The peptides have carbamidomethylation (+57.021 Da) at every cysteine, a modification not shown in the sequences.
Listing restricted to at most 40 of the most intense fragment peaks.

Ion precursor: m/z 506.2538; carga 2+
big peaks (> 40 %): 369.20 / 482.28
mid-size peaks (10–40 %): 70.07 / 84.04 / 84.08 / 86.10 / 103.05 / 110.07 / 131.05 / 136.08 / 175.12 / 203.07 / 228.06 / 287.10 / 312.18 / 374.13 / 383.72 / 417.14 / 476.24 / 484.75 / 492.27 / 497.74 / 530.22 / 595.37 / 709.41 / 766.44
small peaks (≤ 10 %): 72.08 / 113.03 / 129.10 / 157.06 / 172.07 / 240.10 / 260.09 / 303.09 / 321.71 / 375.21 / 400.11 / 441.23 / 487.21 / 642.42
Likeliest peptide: [+43.0058]-SDGNLIGHR
How sure: 99%
Modifications: carbamylation on the N-terminus | Monoisotopic mass: 1010.4894 Da | Bond coverage: 8 of 8 | Protein: Zinc finger and BTB domain-containing protein 43 (ZBTB43, O43298) | Residues: 330-338 | Organism: Homo sapiens | Stretches of unproven order: none
Ion assignments: 369.20 y3+; 482.28 y4+; 175.12 y1+; 595.37 y5+; 86.10 immonium L/I; 228.06 b2-H2O+; 383.72 y7++; 131.05 b1+; 530.22 b5+; 110.07 immonium H; 103.05 a1+; 312.18 y2+; 417.14 b4+; 287.10 internal-DGN; 709.41 y6+; 766.44 y7+; 497.74 prec-NH3++; 400.11 b4-NH3+; 375.21 y7-NH3++; 303.09 b3+; 441.23 y8++; 172.07 internal-GN

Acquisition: Species of origin: Homo sapiens. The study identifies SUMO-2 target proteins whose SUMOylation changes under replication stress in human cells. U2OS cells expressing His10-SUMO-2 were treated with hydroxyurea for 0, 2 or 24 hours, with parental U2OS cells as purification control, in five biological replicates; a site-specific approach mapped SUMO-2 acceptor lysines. Proteins were digested with trypsin. Fragmented by HCD.